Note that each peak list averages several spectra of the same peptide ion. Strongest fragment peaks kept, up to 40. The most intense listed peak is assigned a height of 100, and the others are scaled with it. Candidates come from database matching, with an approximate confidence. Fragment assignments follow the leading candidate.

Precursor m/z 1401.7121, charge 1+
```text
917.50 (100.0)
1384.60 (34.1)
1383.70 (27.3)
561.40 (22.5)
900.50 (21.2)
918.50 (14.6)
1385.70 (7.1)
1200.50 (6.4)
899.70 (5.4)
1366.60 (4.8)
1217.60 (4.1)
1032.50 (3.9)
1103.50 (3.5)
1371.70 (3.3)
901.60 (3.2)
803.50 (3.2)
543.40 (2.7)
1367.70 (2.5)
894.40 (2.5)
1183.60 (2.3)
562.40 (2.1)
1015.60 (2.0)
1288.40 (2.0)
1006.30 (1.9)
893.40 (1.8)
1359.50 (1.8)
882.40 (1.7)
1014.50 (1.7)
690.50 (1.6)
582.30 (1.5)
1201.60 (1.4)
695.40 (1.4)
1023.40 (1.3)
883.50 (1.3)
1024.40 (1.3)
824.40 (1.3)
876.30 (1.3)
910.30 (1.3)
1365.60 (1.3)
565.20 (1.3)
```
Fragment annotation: y(4) = 561.40 | y(6) +LE = 803.50 | y(7) +N = 917.50 | y(8) +D = 1032.50 | y(9) +A = 1103.50 | y(10) +N = 1217.60 | a(9) or y(7)-NH3 = 900.50 | p-H2O = 1383.70 | p-NH3 = 1384.60 | y(4) 13C = 562.40 | y(7) 13C = 918.50
Peptide: IANADNLESIWR (confidence 99%)
Mods: none
Molecular formula: C61H96N18O20
Calculated mass: 1400.7048 Da
Source protein: Vitellogenin-2 (VTG2, P02845)
Location: 342-353
Order not shown by the fragments: I1-A2, L7-E8, S9-R12

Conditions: organism=Gallus gallus. MS2 fragmentation method: CID. Fragment m/z values are accurate only to about 0.5.